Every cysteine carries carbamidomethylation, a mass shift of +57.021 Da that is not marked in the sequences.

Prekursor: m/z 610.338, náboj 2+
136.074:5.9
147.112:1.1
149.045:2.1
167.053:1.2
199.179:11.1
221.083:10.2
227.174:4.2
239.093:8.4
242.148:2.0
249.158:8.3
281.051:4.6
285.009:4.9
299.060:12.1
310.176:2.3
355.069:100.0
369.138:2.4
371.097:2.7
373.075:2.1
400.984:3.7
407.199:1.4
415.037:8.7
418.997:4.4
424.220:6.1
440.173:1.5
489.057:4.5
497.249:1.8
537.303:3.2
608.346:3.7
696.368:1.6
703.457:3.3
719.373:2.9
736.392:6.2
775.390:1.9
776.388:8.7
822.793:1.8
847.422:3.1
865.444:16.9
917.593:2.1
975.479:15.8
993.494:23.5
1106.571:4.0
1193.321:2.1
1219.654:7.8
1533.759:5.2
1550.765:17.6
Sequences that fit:
- ILQEQALNYK, probability 0.99
Modified residues: none
Monoisotopic mass: 1218.6608 Da
Cleavages seen: 9 of 9
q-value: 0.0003
From protein: Golgi complex-localized glycoprotein 1, isoform B (Glg1, M9PIG4)
Protein positions: 917-926
Peak assignments:
* 136.074 = Imm-Y
* 147.112 = y1
* 199.179 = a2
* 227.174 = b2
* 310.176 = y2
* 407.199 = y3-NH3
* 424.220 = y3
* 497.249 = y8^2+
* 537.303 = y4
* 608.346 = y5
* 719.373 = y6-NH3
* 736.392 = y6
* 847.422 = y7-H2O
* 865.444 = y7
* 975.479 = y8-H2O
* 993.494 = y8
* 1106.571 = y9
* 1219.654 = prec

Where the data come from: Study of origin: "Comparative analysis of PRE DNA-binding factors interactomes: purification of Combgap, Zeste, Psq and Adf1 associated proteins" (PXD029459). Sample origin: Drosophila melanogaster. The sample: strain: S2 cells; material: nuclear extract; extract: immunoprecipitation eluate. Peptides were generated by digestion with trypsin. Acquired on Orbitrap Fusion Lumos.